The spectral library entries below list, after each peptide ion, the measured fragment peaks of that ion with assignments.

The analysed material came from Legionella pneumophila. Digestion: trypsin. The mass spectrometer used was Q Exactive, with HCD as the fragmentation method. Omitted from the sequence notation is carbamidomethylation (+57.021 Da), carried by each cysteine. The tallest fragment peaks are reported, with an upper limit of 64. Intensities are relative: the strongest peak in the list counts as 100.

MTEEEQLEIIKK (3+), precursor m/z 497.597
[
101.07=14 (imm. Q)
102.06=26 (imm. E)
104.05=91 (imm. M)
110.07=30
120.08=37
129.10=63 (y1-18)
130.07=33
130.09=17 (y1-17)
132.08=31
136.08=31
147.11=32 (y1)
156.08=39
157.13=12
159.09=33
160.08=55
165.05=13
166.05=69
170.06=20
173.13=16
182.08=36
185.13=19
187.09=46
201.12=20
203.10=36
205.10=33 (a2)
213.09=14
214.10=23
215.14=20
223.11=11
230.13=43
231.10=45
232.14=26
233.10=19 (b2)
235.12=26
241.08=23
242.19=12
243.13=20
251.10=11
253.13=49
258.12=36
259.09=13
269.11=14
275.21=41 (y2)
313.12=100
345.17=12
347.17=22
360.14=12 (int(TEE))
388.29=27 (y3)
501.38=31 (y4)
556.32=14 (y9-18^2+)
617.30=13
620.84=19 (y10-18^2+)
622.22=31
629.85=14 (y10^2+)
630.42=42 (y5)
680.37=24 (y11^2+)
682.39=25
743.50=24 (y6)
762.35=13
808.30=12
871.56=12 (y7)
981.46=12
1000.60=16 (y8)
1129.65=17 (y9)
]
ID confidence: 99%